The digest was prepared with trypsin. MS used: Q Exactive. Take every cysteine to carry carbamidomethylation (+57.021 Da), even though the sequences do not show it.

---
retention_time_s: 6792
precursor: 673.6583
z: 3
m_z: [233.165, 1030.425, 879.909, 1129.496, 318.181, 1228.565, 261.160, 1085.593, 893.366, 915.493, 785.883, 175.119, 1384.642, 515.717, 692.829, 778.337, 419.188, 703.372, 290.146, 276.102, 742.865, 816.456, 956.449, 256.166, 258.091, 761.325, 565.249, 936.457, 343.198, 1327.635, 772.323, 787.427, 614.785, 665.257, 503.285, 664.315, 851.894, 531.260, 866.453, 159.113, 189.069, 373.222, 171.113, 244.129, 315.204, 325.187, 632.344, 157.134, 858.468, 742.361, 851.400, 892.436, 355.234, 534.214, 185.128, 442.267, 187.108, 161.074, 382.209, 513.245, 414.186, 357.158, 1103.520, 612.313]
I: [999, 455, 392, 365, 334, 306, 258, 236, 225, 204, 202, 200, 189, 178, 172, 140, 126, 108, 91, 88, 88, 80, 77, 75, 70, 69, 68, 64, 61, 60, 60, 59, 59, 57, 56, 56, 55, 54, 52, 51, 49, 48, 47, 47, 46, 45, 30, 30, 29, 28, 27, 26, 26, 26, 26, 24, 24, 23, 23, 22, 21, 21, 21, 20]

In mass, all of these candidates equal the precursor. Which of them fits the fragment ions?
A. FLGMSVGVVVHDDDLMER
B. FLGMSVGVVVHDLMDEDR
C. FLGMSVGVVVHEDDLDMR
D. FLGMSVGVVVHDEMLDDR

Best fit: B
Matches among the b and y ions: 20 for A, 24 for B, 19 for C and 21 for D.

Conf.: 0.99
Fragment annotation:
159.113: internal-SV-CO
161.074: internal-GM-CO
171.113: internal-LG
175.119: y1
187.108: internal-SV
189.069: internal-GM
233.165: a2
244.129: internal-SVG
256.166: internal-VGV
258.091: internal-GMS-H2O
261.160: b2
276.102: internal-GMS
290.146: y2
318.181: b3
343.198: internal-SVGV
355.234: internal-VGVV
419.188: y3
515.717: y8²⁺
534.214: y4
565.249: y9²⁺
612.313: b12-H2O²⁺
614.785: y10²⁺
664.315: y11²⁺
665.257: y5
692.829: y12²⁺
742.361: y13²⁺
778.337: y6
785.883: y14²⁺
851.400: y15²⁺
879.909: y16²⁺
893.366: y7
936.457: y17²⁺
1030.425: y8
1129.496: y9
1228.565: y10
1327.635: y11
1384.642: y12